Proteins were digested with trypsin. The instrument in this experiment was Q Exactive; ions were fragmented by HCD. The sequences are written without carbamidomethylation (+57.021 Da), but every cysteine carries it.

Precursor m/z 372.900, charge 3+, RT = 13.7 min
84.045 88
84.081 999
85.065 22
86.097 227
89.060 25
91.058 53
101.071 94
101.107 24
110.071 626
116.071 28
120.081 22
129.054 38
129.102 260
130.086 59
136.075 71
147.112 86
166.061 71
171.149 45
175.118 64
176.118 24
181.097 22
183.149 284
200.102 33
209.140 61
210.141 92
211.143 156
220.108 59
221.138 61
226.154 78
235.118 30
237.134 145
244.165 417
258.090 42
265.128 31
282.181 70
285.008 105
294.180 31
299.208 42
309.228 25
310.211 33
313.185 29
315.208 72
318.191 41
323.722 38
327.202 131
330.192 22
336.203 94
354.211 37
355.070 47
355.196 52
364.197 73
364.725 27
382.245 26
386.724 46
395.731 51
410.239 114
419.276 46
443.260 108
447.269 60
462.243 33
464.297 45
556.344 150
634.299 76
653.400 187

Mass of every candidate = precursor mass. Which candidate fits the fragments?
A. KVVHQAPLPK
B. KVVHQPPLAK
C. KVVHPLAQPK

Option C, KVVHPLAQPK. How many b and y ions does each candidate match? 6 for A, 5 for B and 8 for C.

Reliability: almost certain
Interpreted peaks:
84.05: imm Q-NH3
84.08: imm K-NH3
86.10: imm L/I
101.07: imm Q
101.11: a1
110.07: imm H
129.10: y1-H2O
130.09: y1-NH3
147.11: y1
211.14: b2-NH3
226.15: y2-H2O
244.17: y2
282.18: internal PLA
309.23: b3-H2O
310.21: b3-NH3
313.19: internal LAQ
327.20: y6(2+)
336.20: internal VVH
354.21: y3-H2O
355.20: y3-NH3
364.73: b7-NH3(2+)
395.73: y7(2+)
410.24: internal PLAQ
443.26: y4
447.27: b4-NH3
464.30: b4
556.34: y5
653.40: y6